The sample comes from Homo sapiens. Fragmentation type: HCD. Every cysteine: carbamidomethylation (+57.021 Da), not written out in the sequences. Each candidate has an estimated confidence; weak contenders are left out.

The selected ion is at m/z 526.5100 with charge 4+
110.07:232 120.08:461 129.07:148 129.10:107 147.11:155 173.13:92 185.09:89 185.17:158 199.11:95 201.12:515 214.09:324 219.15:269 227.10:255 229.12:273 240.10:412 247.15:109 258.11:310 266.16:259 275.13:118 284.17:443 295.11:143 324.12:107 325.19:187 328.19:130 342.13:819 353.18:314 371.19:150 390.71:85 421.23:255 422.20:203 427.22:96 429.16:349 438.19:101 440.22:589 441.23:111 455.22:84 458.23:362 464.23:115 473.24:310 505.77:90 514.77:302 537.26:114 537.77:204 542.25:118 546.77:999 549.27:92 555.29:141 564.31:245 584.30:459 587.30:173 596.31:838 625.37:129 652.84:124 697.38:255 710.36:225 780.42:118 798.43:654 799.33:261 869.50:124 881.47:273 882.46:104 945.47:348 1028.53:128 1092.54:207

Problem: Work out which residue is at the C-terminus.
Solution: K, that is, lysine.

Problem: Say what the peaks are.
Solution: 147.11 y1 +K, 284.17 y2 +H, 421.23 y3 +H, 584.30 y4 +Y, 697.38 y5 +I, 798.43 y6 +T, 945.47 y7 +M[Oxidation], 473.24 y7^2, 1092.54 y8 +F, 546.77 y8^2, 596.31 y9^2 +V, 652.84 y10^2 +I, 710.36 y11^2 +D, 549.27 y13^3 +PE, 258.11 b2 +EQ, 371.19 b3 +I, 458.23 b4 +S, 129.10 y1-18, 266.16 y2-18, 780.42 y6-18, 390.71 y6-18^2, 881.47 y7-64, 464.23 y7-18^2, 1028.53 y8-64, 514.77 y8-64^2, 537.77 y8-18^2, 564.31 y9-64^2, 587.30 y9-18^2, 240.10 b2-18, 353.18 b3-18, 440.22 b4-18, 537.26 b5-18, 173.13 internal-IS-28, 185.09 internal-SP, 199.11 internal-PE-28, 201.12 internal-IS, 219.15 internal-VF-28, 227.10 internal-PE, 229.12 internal-DI, 247.15 internal-VF, 275.13 internal-HH, 295.11 internal-FM[Oxidation], 324.12 internal-PED-18, 328.19 internal-DIV, 342.13 internal-PED, 427.22 internal-ISPE, 429.16 internal-SPED, 438.19 internal-YHH, 455.22 internal-PEDI, 110.07 imm H, 120.08 imm F

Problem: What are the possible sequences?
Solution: EQISPEDIVFM[Oxidation]TIYHHK
ID confidence: probable

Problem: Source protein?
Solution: Isopentenyl-diphosphate delta-isomerase 2 (IDI2, Q9BXS1), residues 121 to 137.